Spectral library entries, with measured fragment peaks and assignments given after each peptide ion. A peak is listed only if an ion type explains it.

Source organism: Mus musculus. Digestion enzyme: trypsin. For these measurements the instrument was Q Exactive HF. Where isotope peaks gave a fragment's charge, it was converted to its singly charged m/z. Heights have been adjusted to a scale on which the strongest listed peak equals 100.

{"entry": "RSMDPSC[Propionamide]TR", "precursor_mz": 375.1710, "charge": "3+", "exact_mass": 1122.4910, "peak_list": [[104.054,3,"imm(M)"],[112.088,10,"imm(R-NH3)"],[157.109,3,"y1-H2O"],[158.093,6,"y1-NH3"],[175.120,47,"y1"],[244.142,8,"b2"],[276.167,14,"y2"],[317.653,14,"y5²⁺"],[347.187,13,"a3"],[433.187,2,"y3-NH3"],[450.215,42,"y3"],[473.183,6,"b4-NH3"],[490.210,100,"b4"],[537.247,43,"y4"],[587.262,4,"b5"],[616.289,13,"y5-H2O"],[634.300,20,"y5"]]}
How sure: highly likely